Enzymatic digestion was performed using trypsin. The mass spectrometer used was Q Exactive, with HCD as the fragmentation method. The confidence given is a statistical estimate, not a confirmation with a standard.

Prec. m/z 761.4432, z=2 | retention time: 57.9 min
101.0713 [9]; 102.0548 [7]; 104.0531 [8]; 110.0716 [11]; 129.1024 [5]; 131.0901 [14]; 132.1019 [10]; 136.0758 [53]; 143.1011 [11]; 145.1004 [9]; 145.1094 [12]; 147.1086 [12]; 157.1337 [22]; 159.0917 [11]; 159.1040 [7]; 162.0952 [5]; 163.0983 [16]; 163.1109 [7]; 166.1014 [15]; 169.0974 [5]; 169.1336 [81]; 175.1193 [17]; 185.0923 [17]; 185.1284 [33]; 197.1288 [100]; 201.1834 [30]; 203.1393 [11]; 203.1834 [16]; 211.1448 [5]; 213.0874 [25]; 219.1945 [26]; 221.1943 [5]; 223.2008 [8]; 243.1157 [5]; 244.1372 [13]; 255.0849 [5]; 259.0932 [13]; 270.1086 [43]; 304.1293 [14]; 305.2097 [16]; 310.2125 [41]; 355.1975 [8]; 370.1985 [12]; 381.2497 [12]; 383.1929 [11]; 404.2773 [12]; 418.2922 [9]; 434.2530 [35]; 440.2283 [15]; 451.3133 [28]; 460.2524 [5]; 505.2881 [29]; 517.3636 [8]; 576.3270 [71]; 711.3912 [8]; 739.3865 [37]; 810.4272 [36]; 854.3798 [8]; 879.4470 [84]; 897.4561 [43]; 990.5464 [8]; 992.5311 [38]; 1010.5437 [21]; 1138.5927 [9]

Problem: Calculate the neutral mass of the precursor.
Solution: That works out to 1520.872 Da: (m/z − 1.00728) × 2.

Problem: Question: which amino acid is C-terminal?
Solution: L/I (leucine or isoleucine).

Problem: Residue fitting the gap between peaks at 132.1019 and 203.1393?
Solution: Delta = 71.0374; match: alanine (A) (residue mass 71.0371).

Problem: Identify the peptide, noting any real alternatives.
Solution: [+304.2054]-EAAYASIPVLAL
How sure: 99%

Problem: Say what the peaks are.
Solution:
879.4470: b6-H2O
576.3270: b3
136.0758: Y immonium
897.4561: b6
310.2125: internal IPV
992.5311: b7-H2O
739.3865: b4
810.4272: b5
434.2530: b1
185.1284: y2-H2O
505.2881: b2
1010.5437: b7
305.2097: tag ion
381.2497: internal PVLA
203.1393: y2
132.1019: y1
711.3912: a4
102.0548: E immonium

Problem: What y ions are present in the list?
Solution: y1 and y2.

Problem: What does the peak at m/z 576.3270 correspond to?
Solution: The ion b3 accounts for m/z 576.3270: the first 3 residues (EAA), charge 1+.

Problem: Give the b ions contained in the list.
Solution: b1, b2, b3, b4, b5, b6 and b7.